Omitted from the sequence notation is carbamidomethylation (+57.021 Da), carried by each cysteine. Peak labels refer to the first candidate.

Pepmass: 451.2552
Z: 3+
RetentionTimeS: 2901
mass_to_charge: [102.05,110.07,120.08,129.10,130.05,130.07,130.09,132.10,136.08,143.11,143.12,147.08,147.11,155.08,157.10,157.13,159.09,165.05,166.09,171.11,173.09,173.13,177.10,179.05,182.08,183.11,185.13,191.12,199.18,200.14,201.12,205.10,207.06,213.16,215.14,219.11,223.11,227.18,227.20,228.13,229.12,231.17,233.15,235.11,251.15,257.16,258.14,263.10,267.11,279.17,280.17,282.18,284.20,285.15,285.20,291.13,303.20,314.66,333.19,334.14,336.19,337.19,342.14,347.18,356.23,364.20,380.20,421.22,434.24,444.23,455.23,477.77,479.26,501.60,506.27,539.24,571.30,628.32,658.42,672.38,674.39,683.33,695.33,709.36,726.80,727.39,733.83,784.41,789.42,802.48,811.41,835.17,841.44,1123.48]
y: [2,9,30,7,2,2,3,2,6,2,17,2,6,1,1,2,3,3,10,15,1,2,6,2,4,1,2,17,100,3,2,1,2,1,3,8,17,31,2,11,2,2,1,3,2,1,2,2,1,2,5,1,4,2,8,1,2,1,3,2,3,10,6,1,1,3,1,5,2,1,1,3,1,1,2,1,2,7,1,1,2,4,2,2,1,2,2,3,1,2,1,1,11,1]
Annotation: 110.07 imm. H, 129.10 y1-H2O+, 130.09 y1-NH3+, 147.11 y1+, 200.14 a3+, 228.13 b3+, 303.20 y3+, 314.66 y6++, 364.20 y7++, 421.22 y9++, 434.24 y4+, 477.77 y10++, 506.27 y11++, 571.30 y5+, 628.32 y6+, 727.39 y7+, 784.41 y8+, 841.44 y9+
Top hit: GGILGLGGVGHMGVK
Chance of being right: 0.99
Calculated monoisotopic mass: 1350.7442 Da
Share of listed intensity explained: 17%
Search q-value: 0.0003
Observed mass: 1350.744 Da
Order not fixed by the main ion series: G1-I3, G13-V14

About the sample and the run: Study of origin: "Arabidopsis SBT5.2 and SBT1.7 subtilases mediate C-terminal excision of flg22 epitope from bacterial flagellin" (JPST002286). Sample conditions: organism: Arabidopsis thaliana; strain: Columbia; material: leaf apoplastic fluid; genotype: wild type; extract: Lys-C/trypsin digest. Digestion was done with trypsin. The peptide ions were fragmented by HCD; the mass spectrometer was Q Exactive.